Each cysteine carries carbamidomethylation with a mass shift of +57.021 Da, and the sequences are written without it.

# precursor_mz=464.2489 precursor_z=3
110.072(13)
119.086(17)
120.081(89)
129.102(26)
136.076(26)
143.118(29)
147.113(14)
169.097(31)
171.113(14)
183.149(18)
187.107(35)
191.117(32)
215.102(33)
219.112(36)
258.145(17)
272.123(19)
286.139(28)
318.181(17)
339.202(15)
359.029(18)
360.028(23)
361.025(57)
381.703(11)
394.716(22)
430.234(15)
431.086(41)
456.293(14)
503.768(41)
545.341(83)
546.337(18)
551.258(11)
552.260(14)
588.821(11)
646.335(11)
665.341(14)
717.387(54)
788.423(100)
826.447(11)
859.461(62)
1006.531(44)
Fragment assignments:
- y1, 147.113
- y4, 545.341
- y6, 717.387
- y7, 788.423
- y7(2+), 394.716
- y8, 859.461
- y8(2+), 430.234
- y9, 1006.531
- y9(2+), 503.768
- y11(2+), 588.821
- y12(2+), 646.335
- b2, 215.102
- b3, 272.123
- y1-H2O, 129.102
- y2-H2O, 258.145
- a2, 187.107
- GI-CO internal, 143.118
- GI internal, 171.113
- FA-CO internal, 191.117
- FA internal, 219.112
- DGI internal, 286.139
- GIF internal, 318.181
- Imm-F, 120.081
Proposed sequence: VDGIFAAGDIREK (prob. 0.99)
Theoretical neutral mass: 1389.7252 Da; Error: -0.3 ppm; Intensity explained: 70%; Cleavages seen: 9 of 12; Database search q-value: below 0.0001; Protein: Thioredoxin reductase (BATR1942_15300, A0ABM5M1P7); Protein's organism: Bacillus atrophaeus; Neutral mass: 1389.725 Da; Residues whose order the peaks leave open: G8-D9, I10-E12

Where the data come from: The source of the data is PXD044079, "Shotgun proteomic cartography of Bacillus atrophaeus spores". Organism: Bacillus atrophaeus ATCC 9372. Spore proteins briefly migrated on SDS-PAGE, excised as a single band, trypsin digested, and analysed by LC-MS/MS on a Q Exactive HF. Sample conditions: strain: ATCC 9372; material: spores; extract: SDS-PAGE single band, trypsin digest. The sample was digested using trypsin. The spectra were recorded on Q Exactive HF.